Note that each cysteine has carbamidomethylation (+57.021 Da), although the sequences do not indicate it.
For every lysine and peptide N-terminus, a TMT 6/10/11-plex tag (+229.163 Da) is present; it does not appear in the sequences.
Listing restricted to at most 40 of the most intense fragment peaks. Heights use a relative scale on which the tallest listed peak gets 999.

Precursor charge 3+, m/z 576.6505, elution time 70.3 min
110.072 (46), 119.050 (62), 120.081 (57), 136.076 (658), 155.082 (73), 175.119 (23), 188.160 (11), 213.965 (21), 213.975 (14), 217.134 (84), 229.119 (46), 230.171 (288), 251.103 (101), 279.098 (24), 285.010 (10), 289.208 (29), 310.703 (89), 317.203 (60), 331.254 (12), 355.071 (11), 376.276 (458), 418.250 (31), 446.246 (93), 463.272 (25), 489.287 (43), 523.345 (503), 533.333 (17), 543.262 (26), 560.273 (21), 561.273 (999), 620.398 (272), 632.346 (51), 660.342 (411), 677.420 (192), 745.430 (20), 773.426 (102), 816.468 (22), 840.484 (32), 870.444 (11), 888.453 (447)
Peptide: SEDVLDYGPFK (very strong)
PTMs: only the fixed ones | Formula: C74[13C]8H124N14[15N]2O24 | Calculated mass: 1726.9183 Da | Precursor error: +6.5 ppm | Bonds covered: 10 of 10 | Source protein: Dolichyl-diphosphooligosaccharide--protein glycosyltransferase subunit 1 (Rpn1, Q91YQ5) | Residues: 195-205 | Taxon: Mus musculus | Measured neutral mass: 1726.930 Da
Interpreted peaks:
m/z 120.081: F immonium
m/z 136.076: Y immonium
m/z 155.082: int. GP
m/z 229.119: int. LD
m/z 230.171: whole tag
m/z 251.103: int. DY-CO
m/z 279.098: int. DY
m/z 289.208: a_1
m/z 310.703: y_3 2+
m/z 317.203: b_1
m/z 376.276: y_1
m/z 418.250: a_2
m/z 446.246: b_2
m/z 523.345: y_2
m/z 543.262: b_3-H2O
m/z 561.273: b_3
m/z 620.398: y_3
m/z 632.346: a_4
m/z 660.342: b_4
m/z 677.420: y_4
m/z 745.430: a_5
m/z 773.426: b_5
m/z 840.484: y_5
m/z 870.444: b_6-H2O
m/z 888.453: b_6

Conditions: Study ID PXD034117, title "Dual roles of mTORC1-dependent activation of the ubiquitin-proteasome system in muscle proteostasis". The sample was obtained from Mus musculus. Sample conditions: material: skeletal muscle. Enzymatic digestion was performed using trypsin. Acquired on Q Exactive HF.